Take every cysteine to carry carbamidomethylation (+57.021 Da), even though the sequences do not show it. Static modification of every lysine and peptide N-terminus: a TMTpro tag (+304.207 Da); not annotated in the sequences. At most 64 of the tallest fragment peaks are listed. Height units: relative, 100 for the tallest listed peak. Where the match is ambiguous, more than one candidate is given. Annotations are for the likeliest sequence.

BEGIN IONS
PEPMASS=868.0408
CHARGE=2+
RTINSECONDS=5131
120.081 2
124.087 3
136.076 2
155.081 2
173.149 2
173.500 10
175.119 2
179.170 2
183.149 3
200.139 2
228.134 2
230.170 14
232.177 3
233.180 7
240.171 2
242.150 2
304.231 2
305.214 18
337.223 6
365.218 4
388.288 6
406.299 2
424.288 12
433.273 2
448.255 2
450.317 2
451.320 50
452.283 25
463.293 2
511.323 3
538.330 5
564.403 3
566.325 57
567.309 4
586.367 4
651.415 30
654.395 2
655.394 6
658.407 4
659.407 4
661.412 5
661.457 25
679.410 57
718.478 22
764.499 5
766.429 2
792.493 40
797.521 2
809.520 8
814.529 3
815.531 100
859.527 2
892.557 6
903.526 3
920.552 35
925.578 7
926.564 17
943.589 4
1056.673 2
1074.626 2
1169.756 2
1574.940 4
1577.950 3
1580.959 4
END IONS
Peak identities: y5 at 815.531, b2 at 566.325, b3 at 679.410, y1 at 451.320, b4 at 792.493, b5 at 920.552, a3 at 651.415, b1 at 452.283, y3 at 661.457, y4 at 718.478, tag ion at 305.214, y6-NH3 at 926.564, a1 at 424.288, a5 at 892.557, a2 at 538.330, a4 at 764.499, int. PGPI at 365.218, y6 at 943.589, y2 at 564.403, b5-NH3 at 903.526, int. NI-CO at 200.139, b7 at 1074.626, p-NH3(2+) at 859.527, y7 at 1056.673, int. IQ at 242.150, int. PG at 155.081, F immonium at 120.081, y8 at 1169.756, int. NI at 228.134
Top candidate: FNIIQPGPIK
How sure: 99%
PTMs: only the fixed ones
Matched intensity: 79%
Organism: Rattus norvegicus
Measured neutral mass: 1734.067 Da

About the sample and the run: The sample was obtained from Rattus norvegicus. Proteins were proteolysed with trypsin. MS instrument: Orbitrap Fusion | fragmentation: HCD.